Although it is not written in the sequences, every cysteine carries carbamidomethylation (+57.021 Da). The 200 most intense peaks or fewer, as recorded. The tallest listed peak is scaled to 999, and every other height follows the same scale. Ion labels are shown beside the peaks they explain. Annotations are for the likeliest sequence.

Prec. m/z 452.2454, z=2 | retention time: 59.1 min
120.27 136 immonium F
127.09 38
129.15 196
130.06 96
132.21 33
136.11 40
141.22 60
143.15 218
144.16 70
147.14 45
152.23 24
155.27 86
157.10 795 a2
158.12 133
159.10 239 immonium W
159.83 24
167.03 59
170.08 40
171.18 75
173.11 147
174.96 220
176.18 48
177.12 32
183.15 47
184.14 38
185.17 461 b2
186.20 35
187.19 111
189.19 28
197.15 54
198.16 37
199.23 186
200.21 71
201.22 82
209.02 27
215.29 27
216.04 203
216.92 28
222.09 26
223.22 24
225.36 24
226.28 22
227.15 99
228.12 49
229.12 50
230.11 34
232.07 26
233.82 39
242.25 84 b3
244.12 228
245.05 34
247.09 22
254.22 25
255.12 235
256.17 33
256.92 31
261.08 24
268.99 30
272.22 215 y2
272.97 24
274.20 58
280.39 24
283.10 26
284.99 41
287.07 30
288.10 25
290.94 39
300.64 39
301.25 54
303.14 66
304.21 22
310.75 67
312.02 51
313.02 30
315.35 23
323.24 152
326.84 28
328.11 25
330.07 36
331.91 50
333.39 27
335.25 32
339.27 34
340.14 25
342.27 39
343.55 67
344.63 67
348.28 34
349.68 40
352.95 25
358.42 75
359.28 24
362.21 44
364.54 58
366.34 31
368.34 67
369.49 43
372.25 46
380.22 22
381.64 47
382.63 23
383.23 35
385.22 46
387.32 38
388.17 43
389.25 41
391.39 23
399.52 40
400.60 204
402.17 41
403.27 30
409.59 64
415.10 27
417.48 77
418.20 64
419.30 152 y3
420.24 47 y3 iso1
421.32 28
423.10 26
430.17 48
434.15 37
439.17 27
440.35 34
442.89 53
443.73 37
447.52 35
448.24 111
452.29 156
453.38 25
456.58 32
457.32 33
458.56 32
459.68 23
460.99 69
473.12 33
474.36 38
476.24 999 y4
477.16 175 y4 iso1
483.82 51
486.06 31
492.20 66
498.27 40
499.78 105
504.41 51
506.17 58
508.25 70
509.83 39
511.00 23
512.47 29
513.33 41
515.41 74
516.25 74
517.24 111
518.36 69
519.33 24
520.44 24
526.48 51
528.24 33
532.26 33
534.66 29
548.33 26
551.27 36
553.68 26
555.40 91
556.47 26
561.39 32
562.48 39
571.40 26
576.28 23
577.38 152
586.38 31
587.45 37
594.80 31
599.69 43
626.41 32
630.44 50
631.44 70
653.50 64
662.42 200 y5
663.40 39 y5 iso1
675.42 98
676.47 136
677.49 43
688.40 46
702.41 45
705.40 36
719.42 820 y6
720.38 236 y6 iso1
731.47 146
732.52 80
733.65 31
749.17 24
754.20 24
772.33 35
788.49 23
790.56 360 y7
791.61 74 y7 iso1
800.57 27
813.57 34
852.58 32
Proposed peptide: LAGWGFPR (firm)
Precursor error: -0.0 ppm; Backbone bonds with an ion: 6 of 7; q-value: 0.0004; From protein: dUTP diphosphatase (dut, A0AAX3WJ46); Position in protein: 17-24; Taxon: Methylorubrum extorquens; Measured neutral mass: 902.476 Da; Stretches of unproven order: P7-R8

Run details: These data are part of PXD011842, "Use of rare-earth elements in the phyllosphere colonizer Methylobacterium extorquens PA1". Species sampled: Methylorubrum extorquens PA1. Enzyme used for proteolysis: trypsin. Instrument: Orbitrap Fusion (fragmentation by HCD). The fragment scans are low resolution (about ±0.5 m/z).